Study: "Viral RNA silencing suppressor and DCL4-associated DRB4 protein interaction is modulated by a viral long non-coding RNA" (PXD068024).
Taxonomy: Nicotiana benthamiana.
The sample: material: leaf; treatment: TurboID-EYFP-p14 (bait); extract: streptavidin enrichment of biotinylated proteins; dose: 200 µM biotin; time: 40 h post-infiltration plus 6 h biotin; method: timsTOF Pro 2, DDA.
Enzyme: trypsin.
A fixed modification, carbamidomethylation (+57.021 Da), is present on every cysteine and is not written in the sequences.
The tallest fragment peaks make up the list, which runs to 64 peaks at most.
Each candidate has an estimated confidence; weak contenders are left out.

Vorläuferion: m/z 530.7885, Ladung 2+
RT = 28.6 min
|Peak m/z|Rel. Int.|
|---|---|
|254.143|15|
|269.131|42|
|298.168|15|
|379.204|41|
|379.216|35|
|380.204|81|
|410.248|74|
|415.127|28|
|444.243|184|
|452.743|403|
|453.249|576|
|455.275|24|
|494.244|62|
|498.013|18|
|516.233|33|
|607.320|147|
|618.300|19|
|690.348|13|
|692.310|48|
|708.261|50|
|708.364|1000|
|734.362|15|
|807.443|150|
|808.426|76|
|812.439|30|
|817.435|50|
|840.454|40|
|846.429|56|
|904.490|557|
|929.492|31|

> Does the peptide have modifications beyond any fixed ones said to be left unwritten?
No, none.

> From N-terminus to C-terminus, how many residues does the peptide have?
Peptide length = 10 residues.

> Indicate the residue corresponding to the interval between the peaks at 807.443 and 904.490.
The observed gap, 97.047, agrees with the residue mass of proline (P), 97.053.

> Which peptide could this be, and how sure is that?
GVPVTLDGFR
ID confidence: high

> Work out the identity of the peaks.
708.364	y6
904.490	y8
452.743	y8²⁺
444.243	y8-NH3²⁺
807.443	y7
607.320	y5
494.244	y4
379.204	y3
690.348	y6-H2O

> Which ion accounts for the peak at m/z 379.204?
The peak at m/z 379.204 belongs to y3, i.e. the last 3 residues (GFR), charge 1+.

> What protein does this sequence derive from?
Polyadenylate-binding protein-interacting protein 3-like isoform X1 (LOC104220305, A0A1U7VNG8, Nicotiana sylvestris), residues 139 to 148 (other genes whose proteins hold it: 2).

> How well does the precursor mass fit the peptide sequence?
Theoretical m/z 530.7929; mass error -8.3 ppm.

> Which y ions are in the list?
y3, y4, y5, y6, y7 and y8.